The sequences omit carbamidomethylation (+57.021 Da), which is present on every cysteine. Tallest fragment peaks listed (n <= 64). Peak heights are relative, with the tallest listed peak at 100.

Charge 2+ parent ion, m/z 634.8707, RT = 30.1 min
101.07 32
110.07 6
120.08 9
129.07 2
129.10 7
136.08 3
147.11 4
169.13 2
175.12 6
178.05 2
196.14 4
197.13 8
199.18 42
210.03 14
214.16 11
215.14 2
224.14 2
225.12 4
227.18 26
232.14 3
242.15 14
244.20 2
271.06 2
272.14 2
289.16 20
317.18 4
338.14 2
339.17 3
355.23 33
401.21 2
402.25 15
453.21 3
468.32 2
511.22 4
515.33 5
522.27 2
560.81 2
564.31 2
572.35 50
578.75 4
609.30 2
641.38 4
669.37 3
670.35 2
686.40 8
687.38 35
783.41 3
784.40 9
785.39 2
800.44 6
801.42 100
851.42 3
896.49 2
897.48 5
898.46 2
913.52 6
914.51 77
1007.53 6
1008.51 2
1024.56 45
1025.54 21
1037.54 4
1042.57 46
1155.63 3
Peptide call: LLEINNGLLGGR
Assignment confidence: 99%
Chemical formula: C55H97N17O17 | Monoisotopic mass: 1267.7248 Da | Error: +1.6 ppm | Bonds covered: 10 of 11 | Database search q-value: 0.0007 | Observed mass: 1267.727 Da | Residues whose order the peaks leave open: none
What each peak is:
101.07 32 n/a
110.07 6 n/a
120.08 9 n/a
129.07 2 n/a
129.10 7 n/a
136.08 3 n/a
147.11 4 n/a
169.13 2 n/a
175.12 6 y1
178.05 2 n/a
196.14 4 n/a
197.13 8 n/a
199.18 42 a2
210.03 14 n/a
214.16 11 n/a
215.14 2 n/a
224.14 2 n/a
225.12 4 n/a
227.18 26 b2
232.14 3 y2
242.15 14 n/a
244.20 2 n/a
271.06 2 n/a
272.14 2 y3-NH3
289.16 20 y3
317.18 4 n/a
338.14 2 n/a
339.17 3 n/a
355.23 33 n/a
401.21 2 n/a
402.25 15 y4
453.21 3 n/a
468.32 2 n/a
511.22 4 n/a
515.33 5 y5
522.27 2 n/a
560.81 2 n/a
564.31 2 n/a
572.35 50 y6
578.75 4 n/a
609.30 2 n/a
641.38 4 n/a
669.37 3 y7-NH3
670.35 2 n/a
686.40 8 y7
687.38 35 n/a
783.41 3 y8-NH3
784.40 9 n/a
785.39 2 n/a
800.44 6 y8
801.42 100 n/a
851.42 3 n/a
896.49 2 y9-NH3
897.48 5 n/a
898.46 2 n/a
913.52 6 y9
914.51 77 n/a
1007.53 6 n/a
1008.51 2 n/a
1024.56 45 y10-H2O
1025.54 21 y10-NH3
1037.54 4 n/a
1042.57 46 y10
1155.63 3 n/a

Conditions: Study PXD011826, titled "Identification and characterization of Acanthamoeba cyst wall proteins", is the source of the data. This one is from Acanthamoeba castellanii str. Neff. Sample details: strain: Neff; material: purified mature cyst walls. Digest: trypsin.